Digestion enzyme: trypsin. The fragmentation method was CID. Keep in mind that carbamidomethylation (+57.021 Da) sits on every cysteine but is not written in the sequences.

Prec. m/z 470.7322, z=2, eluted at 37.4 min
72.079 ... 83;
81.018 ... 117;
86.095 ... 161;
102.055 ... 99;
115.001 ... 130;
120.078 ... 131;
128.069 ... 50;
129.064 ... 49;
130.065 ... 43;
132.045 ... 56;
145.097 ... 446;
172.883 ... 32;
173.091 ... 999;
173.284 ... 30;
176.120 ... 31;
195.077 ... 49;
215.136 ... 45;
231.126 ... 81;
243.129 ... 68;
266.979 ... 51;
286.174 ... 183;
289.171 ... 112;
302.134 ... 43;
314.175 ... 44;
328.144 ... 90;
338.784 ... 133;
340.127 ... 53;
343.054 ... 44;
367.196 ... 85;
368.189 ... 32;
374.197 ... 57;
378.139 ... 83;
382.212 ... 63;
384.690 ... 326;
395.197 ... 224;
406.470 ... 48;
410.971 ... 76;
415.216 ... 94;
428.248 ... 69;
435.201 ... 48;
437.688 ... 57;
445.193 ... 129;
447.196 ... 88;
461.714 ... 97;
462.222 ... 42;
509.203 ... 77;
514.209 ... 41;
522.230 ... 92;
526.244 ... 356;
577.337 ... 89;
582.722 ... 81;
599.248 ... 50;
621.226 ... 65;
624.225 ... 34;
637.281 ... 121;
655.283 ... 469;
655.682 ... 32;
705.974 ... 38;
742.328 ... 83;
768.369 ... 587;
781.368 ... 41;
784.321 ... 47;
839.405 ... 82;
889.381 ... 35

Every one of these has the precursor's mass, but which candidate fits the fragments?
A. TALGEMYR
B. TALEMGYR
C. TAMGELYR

TALEMGYR, candidate B.

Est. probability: 99%
Peaks accounted for:
imm. L/I 86.095
imm. E 102.055
a2 145.097
b2 173.091
b3 286.174
y5^2+ 328.144
y6^2+ 384.690
y3 395.197
b4 415.216
parent-NH3^2+ 462.222
y4 526.244
y5-H2O 637.281
y5 655.283
y6 768.369
y7 839.405